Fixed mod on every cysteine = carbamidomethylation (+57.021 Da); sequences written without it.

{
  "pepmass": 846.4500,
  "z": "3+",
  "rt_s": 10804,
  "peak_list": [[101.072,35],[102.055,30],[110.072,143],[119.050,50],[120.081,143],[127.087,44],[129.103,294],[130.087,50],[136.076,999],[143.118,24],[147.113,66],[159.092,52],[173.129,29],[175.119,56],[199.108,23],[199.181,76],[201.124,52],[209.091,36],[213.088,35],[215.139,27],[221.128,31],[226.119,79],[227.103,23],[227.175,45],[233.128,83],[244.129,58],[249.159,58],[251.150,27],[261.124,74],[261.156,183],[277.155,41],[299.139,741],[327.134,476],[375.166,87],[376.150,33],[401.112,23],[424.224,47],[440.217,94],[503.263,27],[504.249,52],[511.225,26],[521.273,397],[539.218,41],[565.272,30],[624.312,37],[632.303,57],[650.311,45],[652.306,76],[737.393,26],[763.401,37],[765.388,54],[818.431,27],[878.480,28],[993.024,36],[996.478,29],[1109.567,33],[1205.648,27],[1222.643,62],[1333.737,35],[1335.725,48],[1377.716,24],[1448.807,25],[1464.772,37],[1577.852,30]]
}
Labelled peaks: 147.11 -> y1 +K; 261.16 -> y2 +N; 424.22 -> y3 +Y; 521.27 -> y4 +P; 650.31 -> y5 +E; 763.40 -> y6 +L; 1205.65 -> y10; 1333.74 -> y11 +K; 993.02 -> y18++; 327.13 -> b2 +YY; 440.22 -> b3 +L; 129.10 -> y1-H2O; 130.09 -> y1-NH3; 244.13 -> y2-NH3; 503.26 -> y4-H2O; 504.25 -> y4-NH3; 632.30 -> y5-H2O; 299.14 -> a2; 173.13 -> internal LS-CO; 199.11 -> internal EP-CO; 199.18 -> internal LL-CO; 201.12 -> internal LS; 209.09 -> internal EP-H2O; 227.10 -> internal EP; 227.18 -> internal LL; 233.13 -> internal PY-CO; 249.16 -> internal YL-CO; 251.15 -> internal HL; 261.12 -> internal PY; 277.16 -> internal YL; 375.17 -> internal PYN; 102.06 -> immonium E; 110.07 -> immonium H; 136.08 -> immonium Y
Best match: YYLLSGAGEHLKTDLLLEPYNK 99%
Modifications: none | Formula: C118H181N27O35 | Calculated monoisotopic mass: 2536.3213 Da | Intensity explained: 78% | Backbone bonds with an ion: 11 of 21 | Source protein: Myosin-9 (MYH9, P35579) | Location: 278-299 | Precursor neutral mass: 2536.328 Da | Order not shown by the fragments: S5-L11, T13-L16

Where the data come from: Origin (species): Homo sapiens. Sample conditions: material: peripheral blood mononuclear cells; treatment: untreated control; extract: cytoplasmic proteins; method: LC-MS/MS, Q Exactive. MS2 fragmentation method: HCD.